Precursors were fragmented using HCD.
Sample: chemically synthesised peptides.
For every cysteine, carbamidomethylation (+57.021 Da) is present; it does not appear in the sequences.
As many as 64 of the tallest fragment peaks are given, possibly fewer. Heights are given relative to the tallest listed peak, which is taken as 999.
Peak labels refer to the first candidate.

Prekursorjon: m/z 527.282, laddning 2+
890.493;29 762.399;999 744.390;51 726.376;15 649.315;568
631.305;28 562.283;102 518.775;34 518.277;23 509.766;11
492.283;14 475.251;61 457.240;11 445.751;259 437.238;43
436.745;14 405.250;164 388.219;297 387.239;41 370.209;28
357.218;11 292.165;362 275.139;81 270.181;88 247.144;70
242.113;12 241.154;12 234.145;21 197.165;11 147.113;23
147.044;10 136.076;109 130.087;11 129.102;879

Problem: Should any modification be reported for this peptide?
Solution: No modifications to list.

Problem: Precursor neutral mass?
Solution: 1052.549 Da, from (m/z − 1.00728) × 2.

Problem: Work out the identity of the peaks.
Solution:
129.102,y(1)-H2O
130.087,y(1)-NH3
136.076,Imm-Y
147.113,y(1)
234.145,y(2)
242.113,int SPG
275.139,b(2)-NH3
292.165,b(2)
370.209,y(4)-H2O
387.239,b(3)-H2O
388.219,y(4)
405.250,b(3)
436.745,y(9)-H2O(2+)
437.238,y(9)-NH3(2+)
445.751,y(9)(2+)
457.240,y(5)-H2O
475.251,y(5)
492.283,b(4)
518.277,p-H2O(2+)
562.283,y(6)
631.305,y(7)-H2O
649.315,y(7)
744.390,y(8)-H2O
762.399,y(8)
890.493,y(9)

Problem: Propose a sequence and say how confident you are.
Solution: YKISSSPGSK [secure, 99%]

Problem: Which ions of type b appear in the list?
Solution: b2, b3 and b4.

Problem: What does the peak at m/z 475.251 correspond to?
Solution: Assignment for m/z 475.251: y(5), i.e. the last 5 residues (SPGSK), charge 1+.